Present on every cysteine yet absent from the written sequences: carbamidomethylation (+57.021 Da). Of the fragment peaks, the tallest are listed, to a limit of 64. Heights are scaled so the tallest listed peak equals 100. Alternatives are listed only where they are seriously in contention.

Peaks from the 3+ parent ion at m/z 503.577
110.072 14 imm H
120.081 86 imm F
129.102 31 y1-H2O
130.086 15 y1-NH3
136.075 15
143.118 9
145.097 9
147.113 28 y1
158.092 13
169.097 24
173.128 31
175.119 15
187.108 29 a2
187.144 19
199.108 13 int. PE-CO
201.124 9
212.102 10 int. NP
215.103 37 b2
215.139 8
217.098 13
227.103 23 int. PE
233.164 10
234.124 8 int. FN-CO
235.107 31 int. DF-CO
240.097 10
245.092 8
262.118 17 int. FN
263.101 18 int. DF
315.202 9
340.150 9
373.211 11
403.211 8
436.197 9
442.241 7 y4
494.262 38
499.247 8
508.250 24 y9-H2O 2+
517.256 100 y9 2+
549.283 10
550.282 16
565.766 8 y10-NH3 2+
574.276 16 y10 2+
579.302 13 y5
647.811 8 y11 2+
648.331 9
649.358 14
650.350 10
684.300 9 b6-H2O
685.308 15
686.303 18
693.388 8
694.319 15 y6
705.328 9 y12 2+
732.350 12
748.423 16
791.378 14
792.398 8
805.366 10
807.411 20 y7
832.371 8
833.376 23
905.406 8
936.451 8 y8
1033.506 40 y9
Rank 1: VDFNPEIDHTGHK (confidence 0.99)
PTMs: none
Molecular formula: C66H97N19O22
Explained intensity: 57%
Backbone bonds with an ion: 10 of 12
Protein: Piwi (PSYICH_LOCUS14431, A0A9P0D8T4)
Protein's organism: Psylliodes chrysocephalus
Measured neutral mass: 1507.709 Da
Order taken from the database: T10-H12

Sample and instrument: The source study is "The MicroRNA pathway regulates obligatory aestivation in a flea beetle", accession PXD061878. Organism: Psylliodes chrysocephalus. Experimental condition: material: whole body, adult females (pool of 4). Digestion protease: trypsin. For these measurements the instrument was Q Exactive and fragmentation was done by HCD.